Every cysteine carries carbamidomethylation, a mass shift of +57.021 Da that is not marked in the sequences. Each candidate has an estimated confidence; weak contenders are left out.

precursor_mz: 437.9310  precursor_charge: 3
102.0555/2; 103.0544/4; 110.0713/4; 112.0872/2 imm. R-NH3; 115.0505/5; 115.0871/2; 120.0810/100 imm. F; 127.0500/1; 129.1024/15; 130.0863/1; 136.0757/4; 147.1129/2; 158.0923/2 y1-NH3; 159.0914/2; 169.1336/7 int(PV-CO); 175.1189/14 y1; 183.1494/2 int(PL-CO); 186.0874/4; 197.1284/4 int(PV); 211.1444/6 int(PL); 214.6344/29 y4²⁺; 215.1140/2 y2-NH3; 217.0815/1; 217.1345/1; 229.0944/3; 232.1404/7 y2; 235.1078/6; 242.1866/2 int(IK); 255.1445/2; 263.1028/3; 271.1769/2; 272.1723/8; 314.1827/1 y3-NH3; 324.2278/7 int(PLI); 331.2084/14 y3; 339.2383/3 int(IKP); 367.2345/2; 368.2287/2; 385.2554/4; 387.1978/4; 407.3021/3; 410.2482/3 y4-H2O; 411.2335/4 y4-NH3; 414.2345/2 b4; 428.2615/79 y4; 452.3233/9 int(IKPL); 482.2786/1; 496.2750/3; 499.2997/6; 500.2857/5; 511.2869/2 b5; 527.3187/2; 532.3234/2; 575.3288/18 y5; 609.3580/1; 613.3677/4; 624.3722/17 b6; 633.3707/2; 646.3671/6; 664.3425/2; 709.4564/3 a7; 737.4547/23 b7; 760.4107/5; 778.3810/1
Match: GDIKPLIFPVGR (almost certain)
Chemical formula: C62H102N16O15 | Mass error: +0.1 ppm | Share of listed intensity explained: 74% | Backbone bonds with an ion: 8 of 11 | From protein: peptidylprolyl isomerase (NEMVEDRAFT_v1g129106, A7SRS8) | Species: Nematostella vectensis | Precursor neutral mass: 1310.771 Da | Stretches of unproven order: G1-K4

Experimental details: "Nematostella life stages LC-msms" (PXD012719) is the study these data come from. The sample comes from Nematostella vectensis. Digestion was done with trypsin. Data acquired on Q Exactive. These are deconvoluted peaks, so an ion of higher charge, the precursor included, can appear at its 1+ m/z.